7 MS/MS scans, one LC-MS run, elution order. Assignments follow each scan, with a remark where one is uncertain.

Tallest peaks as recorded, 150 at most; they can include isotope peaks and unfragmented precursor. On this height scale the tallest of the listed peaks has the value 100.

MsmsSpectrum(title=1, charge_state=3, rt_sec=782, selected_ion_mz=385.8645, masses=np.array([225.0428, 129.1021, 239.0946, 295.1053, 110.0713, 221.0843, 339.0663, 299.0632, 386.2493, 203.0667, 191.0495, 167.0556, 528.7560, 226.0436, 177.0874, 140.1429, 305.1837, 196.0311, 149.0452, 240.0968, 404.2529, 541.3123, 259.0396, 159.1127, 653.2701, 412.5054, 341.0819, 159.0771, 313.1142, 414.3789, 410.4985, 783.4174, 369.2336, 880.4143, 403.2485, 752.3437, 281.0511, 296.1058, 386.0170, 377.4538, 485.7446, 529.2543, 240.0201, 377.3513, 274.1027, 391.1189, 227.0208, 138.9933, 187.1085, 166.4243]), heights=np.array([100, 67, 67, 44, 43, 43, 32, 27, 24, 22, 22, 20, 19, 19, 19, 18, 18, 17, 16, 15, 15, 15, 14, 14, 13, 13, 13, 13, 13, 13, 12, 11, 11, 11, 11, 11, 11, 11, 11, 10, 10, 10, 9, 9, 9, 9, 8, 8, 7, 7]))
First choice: VSDANQHVKSA
Confidence: firm, 98%
Interpreted peaks: Imm-H (110.0713), y10^2+ (528.7560), y2 (177.0874), y3 (305.1837), y4 (404.2529), y5 (541.3123), a2 (159.1127), y2-H2O (159.0771), y7 (783.4174), b7 (752.3437), y10^2+ M+1 (529.2543), int SDA (274.1027), b2 (187.1085)

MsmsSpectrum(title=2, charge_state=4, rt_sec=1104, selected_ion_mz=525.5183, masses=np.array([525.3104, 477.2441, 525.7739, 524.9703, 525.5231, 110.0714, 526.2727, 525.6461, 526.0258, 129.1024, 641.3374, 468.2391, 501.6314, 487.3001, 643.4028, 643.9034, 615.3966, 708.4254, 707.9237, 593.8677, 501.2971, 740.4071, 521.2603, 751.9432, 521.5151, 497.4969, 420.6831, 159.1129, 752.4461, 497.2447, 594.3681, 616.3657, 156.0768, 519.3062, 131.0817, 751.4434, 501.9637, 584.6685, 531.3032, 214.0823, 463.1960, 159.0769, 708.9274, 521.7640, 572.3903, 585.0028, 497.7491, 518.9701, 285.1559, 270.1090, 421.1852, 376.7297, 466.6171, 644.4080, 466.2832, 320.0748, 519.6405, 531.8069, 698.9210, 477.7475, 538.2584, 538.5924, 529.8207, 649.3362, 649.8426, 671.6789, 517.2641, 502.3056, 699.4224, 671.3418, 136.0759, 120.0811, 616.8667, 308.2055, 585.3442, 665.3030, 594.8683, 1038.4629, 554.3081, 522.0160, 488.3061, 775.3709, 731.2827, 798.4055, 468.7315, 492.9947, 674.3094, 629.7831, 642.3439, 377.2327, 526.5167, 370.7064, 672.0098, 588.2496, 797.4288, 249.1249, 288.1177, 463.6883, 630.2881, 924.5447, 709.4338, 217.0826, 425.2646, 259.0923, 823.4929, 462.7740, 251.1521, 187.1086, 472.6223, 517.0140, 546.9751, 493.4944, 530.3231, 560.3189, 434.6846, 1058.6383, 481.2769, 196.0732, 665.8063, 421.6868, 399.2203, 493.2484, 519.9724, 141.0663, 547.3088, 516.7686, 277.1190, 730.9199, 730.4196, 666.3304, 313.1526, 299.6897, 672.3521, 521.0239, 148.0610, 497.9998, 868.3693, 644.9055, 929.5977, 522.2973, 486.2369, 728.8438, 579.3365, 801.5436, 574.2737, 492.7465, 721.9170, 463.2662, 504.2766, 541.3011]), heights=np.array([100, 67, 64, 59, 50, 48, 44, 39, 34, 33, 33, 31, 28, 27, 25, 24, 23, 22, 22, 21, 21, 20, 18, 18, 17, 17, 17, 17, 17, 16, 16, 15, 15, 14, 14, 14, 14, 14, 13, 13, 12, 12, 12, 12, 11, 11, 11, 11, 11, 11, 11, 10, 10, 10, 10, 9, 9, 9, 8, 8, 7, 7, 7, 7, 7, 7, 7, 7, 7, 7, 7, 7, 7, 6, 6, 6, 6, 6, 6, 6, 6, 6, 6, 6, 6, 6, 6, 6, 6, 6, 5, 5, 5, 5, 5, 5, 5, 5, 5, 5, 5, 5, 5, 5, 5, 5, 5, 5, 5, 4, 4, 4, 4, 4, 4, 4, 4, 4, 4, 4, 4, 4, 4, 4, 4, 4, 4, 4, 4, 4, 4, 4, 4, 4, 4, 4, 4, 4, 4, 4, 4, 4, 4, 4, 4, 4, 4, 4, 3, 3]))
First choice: not identified

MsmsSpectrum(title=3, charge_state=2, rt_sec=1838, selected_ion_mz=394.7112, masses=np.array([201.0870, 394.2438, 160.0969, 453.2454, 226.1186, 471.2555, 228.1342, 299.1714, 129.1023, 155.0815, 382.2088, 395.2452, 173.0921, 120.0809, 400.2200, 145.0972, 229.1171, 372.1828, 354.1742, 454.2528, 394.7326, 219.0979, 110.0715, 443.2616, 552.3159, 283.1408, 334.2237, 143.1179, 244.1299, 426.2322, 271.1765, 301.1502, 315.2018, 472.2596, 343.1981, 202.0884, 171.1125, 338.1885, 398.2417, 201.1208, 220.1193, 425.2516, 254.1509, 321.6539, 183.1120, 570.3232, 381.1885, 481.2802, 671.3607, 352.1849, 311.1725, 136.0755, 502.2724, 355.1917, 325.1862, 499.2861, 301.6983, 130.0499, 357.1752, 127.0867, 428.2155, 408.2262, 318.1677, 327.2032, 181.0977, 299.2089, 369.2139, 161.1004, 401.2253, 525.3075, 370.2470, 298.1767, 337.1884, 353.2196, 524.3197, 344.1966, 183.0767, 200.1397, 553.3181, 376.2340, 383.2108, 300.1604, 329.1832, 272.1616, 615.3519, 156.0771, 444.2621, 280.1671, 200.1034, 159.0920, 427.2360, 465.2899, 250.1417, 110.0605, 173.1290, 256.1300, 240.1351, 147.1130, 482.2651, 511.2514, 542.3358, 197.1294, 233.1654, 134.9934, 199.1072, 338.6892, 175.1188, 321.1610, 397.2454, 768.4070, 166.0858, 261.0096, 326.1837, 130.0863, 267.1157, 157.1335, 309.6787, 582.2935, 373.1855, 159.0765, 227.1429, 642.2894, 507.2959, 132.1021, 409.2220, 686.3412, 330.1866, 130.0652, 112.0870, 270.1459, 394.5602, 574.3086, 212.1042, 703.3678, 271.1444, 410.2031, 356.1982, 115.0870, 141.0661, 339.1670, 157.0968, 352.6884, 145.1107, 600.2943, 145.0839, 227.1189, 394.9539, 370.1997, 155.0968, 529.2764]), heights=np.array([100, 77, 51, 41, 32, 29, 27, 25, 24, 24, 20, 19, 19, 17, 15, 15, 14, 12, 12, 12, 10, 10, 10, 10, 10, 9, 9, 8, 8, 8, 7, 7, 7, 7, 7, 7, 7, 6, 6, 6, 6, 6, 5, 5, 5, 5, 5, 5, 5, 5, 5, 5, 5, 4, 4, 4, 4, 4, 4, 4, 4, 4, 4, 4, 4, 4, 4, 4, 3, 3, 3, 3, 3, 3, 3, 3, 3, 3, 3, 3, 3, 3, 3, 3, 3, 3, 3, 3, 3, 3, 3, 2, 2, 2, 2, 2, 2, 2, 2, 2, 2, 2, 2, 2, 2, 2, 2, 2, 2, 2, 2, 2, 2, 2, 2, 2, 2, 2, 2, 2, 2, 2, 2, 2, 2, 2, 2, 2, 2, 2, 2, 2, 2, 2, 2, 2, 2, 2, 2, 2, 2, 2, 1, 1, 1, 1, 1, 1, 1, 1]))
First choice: ATAVGAVEA
Confidence: good, 90%
Interpreted peaks: y2-H2O (201.0870), b6-H2O (453.2454), b3-H2O (226.1186), b6 (471.2555), int AVG (228.1342), int AVGA (299.1714), int VG-CO (129.1023), b2-H2O (155.0815), b5-H2O (382.2088), b2 (173.0921), b5 (400.2200), a2 (145.0972), int VE (229.1171), b6-H2O M+1 (454.2528), y2 (219.0979), a6 (443.2616), b7-H2O (552.3159), int AV-CO (143.1179), b3 (244.1299), a4 (315.2018), b6 M+1 (472.2596), b4 (343.1981), y2-H2O M+1 (202.0884), int AV (171.1125), int TAV-H2O (254.1509), b7 (570.3232), b4-H2O (325.1862), int GAVE (357.1752), y5-H2O (428.2155), y3 (318.1677), int VGAV (327.2032), b5 M+1 (401.2253), b7-H2O M+1 (553.3181), b5-H2O M+1 (383.2108), int TAVG (329.1832), int TAV (272.1616), a6 M+1 (444.2621), int VG (157.0968)

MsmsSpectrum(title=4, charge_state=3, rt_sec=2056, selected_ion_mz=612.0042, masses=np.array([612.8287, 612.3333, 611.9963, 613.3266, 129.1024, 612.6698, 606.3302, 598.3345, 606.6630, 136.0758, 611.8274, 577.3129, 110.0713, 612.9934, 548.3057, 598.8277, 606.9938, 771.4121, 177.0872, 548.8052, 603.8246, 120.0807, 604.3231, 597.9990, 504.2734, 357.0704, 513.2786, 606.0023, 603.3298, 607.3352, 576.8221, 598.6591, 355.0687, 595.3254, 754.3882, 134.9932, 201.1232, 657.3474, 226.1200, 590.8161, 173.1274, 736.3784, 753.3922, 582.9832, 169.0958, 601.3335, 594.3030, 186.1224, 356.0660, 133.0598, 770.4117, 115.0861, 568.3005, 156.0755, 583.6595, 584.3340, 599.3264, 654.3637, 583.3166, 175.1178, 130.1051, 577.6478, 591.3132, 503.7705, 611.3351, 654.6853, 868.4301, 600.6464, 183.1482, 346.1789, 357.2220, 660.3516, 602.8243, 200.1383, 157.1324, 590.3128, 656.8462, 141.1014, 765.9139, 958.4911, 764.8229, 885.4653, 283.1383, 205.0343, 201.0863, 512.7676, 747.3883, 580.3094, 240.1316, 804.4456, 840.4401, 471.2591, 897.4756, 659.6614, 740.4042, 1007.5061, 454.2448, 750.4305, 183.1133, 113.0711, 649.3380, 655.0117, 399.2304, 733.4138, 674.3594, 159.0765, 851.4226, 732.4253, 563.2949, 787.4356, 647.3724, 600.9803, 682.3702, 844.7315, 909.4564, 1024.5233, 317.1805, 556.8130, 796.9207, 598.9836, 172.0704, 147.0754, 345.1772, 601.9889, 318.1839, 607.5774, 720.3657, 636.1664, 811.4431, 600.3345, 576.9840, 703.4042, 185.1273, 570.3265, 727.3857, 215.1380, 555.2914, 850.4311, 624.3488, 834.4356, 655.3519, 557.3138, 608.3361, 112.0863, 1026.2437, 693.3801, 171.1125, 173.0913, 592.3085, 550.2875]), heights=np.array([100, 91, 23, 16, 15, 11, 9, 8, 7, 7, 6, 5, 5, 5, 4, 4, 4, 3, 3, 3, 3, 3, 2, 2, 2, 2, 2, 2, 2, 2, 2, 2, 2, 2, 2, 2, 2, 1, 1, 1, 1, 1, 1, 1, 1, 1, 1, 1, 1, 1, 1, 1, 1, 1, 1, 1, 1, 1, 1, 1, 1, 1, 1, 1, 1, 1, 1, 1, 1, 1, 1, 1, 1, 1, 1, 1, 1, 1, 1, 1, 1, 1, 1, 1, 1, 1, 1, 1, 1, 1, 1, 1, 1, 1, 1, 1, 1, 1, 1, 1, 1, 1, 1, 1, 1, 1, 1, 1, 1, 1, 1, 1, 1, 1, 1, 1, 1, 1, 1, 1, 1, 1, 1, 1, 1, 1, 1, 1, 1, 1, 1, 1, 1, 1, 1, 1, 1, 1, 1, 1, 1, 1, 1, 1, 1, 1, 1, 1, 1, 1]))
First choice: not identified

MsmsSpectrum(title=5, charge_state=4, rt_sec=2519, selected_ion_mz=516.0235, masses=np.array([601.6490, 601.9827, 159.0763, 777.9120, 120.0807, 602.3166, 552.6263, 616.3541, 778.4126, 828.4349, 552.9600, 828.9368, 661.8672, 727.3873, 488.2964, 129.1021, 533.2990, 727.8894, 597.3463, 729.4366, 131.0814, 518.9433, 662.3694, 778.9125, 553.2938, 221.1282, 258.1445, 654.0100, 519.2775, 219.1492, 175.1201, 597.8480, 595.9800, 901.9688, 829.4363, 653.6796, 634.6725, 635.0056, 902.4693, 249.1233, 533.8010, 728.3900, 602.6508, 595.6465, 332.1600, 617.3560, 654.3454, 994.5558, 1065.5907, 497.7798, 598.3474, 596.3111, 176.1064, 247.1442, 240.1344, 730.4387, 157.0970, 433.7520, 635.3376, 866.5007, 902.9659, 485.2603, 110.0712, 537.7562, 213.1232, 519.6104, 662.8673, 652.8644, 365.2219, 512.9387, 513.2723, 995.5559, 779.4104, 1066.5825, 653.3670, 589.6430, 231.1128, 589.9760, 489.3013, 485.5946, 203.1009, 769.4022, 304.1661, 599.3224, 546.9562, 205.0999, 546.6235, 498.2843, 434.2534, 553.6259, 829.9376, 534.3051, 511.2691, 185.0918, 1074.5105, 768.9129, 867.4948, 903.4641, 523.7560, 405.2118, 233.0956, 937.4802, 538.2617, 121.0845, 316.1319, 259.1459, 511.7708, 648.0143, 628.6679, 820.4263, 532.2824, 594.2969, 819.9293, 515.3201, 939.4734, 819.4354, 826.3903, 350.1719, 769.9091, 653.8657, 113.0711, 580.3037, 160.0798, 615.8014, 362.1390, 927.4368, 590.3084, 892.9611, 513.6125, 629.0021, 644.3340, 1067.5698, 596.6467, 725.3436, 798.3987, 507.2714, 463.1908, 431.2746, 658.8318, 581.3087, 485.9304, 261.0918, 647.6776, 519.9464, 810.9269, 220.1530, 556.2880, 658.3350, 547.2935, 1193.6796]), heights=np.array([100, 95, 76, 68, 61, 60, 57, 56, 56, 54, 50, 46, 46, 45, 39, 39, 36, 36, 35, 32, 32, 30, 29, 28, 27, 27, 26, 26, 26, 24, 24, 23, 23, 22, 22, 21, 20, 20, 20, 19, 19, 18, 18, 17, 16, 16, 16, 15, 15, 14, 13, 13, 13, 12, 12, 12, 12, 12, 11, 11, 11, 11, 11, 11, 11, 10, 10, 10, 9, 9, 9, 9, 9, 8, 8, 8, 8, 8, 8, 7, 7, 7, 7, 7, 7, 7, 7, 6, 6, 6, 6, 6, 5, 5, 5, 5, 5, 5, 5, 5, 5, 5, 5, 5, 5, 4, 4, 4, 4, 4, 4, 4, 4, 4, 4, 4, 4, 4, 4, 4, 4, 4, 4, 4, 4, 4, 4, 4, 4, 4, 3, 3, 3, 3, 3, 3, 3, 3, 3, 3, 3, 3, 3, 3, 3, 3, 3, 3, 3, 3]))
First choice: FLAFMEQLGTGHLLPKQM
Confidence: fair, 70%
Next best: something else (speculative, 30%)
Interpreted peaks: Imm-F (120.0807), y5 (616.3541), b15^2+ (828.4349), b15^2+ M+1 (828.9368), y12^2+ (661.8672), y6 (729.4366), y12^2+ M+1 (662.3694), b15^2+ M+2 (829.4363), y5 M+1 (617.3560), y6 M+1 (730.4387), y7^2+ (433.7520), y7 (866.5007), y4-H2O (485.2603), Imm-H (110.0712), y12^2+ M+2 (662.8673), y12-H2O^2+ (652.8644), y6^2+ (365.2219), y12-H2O^2+ M+1 (653.3670), y5-NH3 (599.3224), y7^2+ M+1 (434.2534), b15^2+ M+3 (829.9376), Imm-F M+1 (121.0845), y10-H2O^2+ (532.2824), b15-H2O^2+ (819.4354), y12-H2O^2+ M+2 (653.8657), y2-NH3 (261.0918)

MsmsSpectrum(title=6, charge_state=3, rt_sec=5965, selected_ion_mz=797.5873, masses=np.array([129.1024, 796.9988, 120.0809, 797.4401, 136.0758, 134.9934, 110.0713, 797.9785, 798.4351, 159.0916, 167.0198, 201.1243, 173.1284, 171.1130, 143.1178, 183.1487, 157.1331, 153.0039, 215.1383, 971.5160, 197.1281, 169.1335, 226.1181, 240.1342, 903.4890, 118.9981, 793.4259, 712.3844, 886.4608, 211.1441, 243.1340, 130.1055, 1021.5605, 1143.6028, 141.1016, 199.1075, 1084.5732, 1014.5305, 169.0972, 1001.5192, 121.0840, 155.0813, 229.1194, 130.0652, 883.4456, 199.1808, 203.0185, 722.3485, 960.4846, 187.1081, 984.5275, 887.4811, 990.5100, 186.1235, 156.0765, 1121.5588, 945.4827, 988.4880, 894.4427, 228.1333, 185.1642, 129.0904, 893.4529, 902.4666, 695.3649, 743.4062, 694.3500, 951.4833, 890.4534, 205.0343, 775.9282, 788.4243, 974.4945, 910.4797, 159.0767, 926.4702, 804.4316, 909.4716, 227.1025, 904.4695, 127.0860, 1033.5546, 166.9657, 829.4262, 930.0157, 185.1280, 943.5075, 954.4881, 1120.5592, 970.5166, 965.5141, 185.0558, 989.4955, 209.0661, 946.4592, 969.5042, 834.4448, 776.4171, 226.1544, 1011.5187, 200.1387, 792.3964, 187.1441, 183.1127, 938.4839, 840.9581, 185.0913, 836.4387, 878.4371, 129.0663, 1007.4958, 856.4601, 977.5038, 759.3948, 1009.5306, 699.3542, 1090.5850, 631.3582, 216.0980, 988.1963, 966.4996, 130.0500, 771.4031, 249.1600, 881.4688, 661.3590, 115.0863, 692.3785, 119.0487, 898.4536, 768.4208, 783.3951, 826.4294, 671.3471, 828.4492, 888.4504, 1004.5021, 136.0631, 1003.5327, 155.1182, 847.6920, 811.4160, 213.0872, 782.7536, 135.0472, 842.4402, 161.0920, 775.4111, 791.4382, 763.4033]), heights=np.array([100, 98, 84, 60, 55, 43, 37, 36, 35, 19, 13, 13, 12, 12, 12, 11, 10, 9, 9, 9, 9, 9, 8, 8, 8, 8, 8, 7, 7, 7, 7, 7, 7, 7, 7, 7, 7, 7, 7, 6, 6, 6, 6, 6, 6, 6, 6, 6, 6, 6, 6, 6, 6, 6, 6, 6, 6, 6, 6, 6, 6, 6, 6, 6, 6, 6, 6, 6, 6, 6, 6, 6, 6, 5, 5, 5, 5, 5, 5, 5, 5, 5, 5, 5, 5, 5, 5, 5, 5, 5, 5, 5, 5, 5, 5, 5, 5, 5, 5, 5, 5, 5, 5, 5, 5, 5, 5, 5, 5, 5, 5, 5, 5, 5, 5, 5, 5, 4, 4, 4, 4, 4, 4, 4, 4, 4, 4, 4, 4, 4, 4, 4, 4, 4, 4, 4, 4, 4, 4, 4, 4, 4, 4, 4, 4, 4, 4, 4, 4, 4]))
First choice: not identified

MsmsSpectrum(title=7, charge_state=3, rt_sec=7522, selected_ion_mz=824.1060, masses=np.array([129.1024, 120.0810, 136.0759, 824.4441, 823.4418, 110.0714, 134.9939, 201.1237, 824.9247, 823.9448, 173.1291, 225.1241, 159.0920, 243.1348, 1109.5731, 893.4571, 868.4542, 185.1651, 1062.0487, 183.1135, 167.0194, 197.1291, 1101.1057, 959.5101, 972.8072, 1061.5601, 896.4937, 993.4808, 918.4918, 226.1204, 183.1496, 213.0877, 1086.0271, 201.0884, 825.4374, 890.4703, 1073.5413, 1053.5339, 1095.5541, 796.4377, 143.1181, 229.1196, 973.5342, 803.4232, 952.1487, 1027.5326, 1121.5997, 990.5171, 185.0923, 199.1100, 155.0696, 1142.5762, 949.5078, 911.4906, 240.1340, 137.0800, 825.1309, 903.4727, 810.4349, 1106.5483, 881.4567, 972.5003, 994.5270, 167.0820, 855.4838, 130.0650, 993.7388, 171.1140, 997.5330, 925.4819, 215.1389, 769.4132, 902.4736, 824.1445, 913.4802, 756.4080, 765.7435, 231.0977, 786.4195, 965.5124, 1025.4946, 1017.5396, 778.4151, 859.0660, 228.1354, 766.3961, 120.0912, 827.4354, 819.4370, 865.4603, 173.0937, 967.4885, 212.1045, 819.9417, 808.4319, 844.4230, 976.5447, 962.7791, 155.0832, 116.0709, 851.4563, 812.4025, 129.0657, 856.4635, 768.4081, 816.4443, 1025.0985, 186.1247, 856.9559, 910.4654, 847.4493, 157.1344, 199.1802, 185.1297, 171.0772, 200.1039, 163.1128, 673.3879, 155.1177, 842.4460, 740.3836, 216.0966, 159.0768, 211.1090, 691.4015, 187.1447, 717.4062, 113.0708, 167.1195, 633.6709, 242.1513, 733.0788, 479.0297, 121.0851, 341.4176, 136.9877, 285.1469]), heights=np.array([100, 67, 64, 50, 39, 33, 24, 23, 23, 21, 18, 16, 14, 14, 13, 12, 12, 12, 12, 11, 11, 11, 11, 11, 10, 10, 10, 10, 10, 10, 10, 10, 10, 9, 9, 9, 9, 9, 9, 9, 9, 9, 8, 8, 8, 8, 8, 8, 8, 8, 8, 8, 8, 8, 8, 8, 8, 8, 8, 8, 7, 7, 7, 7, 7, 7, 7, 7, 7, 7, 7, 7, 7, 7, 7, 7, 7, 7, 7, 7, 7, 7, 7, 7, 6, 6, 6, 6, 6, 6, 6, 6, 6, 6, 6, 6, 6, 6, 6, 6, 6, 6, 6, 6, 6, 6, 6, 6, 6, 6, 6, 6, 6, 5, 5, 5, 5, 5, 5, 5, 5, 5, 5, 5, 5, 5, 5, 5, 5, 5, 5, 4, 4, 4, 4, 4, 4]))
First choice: unknown

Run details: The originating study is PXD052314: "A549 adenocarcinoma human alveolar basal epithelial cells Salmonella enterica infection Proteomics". The study's record names Escherichia coli and Homo sapiens. The sample: strain: A549; material: cells. The workflow contained no protease digestion step. Instrument used: Orbitrap Exploris 480. Fragmentation used: HCD.